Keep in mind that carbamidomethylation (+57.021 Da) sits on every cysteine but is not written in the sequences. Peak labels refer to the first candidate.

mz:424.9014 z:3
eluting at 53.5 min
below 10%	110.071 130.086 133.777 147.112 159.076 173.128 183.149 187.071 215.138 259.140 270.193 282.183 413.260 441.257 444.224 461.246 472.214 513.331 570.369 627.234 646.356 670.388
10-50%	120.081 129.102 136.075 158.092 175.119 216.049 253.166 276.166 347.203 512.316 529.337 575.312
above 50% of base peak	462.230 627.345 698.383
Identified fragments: 158.09: y1-NH3, 159.08: int DA-CO, 175.12: y1, 187.07: int DA, 253.17: b2-NH3, 259.14: y2-NH3, 270.19: b2, 276.17: y2, 347.20: y3, 444.22: y4-H2O, 462.23: y4, 512.32: b4, 575.31: y5, 627.35: b5, 646.36: y6, 670.39: a6, 698.38: b6
First choice: LRIEDALN(+0.98)ATR, probability 0.98
Modifications: deamidation on N8
Calculated monoisotopic mass: 1271.6834 Da
Precursor mass error: -0.8 ppm
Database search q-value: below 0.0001
Protein's organism: Streptococcus mutans
Neutral mass: 1271.682 Da

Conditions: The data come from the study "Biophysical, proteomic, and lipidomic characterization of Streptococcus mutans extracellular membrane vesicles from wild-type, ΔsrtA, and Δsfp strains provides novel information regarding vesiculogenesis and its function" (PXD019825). The sample derives from Streptococcus mutans serotype C. Conditions of this sample: material: cytoplasmic membrane; medium: Terleckyj defined medium; genotype: srtA deletion. The digest was prepared with trypsin. Acquired on Q Exactive HF.